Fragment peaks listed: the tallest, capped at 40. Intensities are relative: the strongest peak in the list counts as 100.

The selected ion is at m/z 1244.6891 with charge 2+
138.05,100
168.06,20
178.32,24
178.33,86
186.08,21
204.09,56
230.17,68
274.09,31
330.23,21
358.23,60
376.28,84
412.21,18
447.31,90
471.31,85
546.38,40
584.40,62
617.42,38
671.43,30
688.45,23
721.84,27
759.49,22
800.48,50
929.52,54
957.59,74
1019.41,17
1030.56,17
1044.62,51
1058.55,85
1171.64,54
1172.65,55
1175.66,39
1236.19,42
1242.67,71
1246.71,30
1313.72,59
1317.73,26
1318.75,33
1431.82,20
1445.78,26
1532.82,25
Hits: {"(tmt)-GAILSEEELAAMSPTAAAVAK(tmt)": "near certain, 99%"}
Modifications: a TMT 6/10/11-plex tag on the N-terminus and a TMT 6/10/11-plex tag on K21; Chemical formula: C103[13C]8H188N24[15N]2O35S; Calculated mass: 2487.3660 Da; Protein: Nucleoprotein TPR (TPR, P12270); Protein positions: 367-387; Protein's organism: Homo sapiens; Precursor neutral mass: 2487.364 Da
Fragment matches:
y2 447.31
b8 1058.55
b3 471.31
y1 376.28
y8 957.59
b10 1242.67
tag ion 230.17
b4 584.40
b2 358.23
b11 1313.72
b9 isotope 1172.65
b9 1171.64
b7 929.52
y9 1044.62
b6 800.48
prec-17^2+ 1236.19
y3 546.38
y10 1175.66
y4 617.42
b5 671.43
y11 1246.71
y12 1317.73
y5 688.45
y6 759.49
a2 330.23
a8 1030.56

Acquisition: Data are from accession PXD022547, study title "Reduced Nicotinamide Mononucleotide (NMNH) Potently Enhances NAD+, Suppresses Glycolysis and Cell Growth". Species of origin: Homo sapiens. The sample: material: cultured cells. The proteins underwent trypsin digestion. MS/MS on Orbitrap Fusion Lumos, fragmentation by HCD.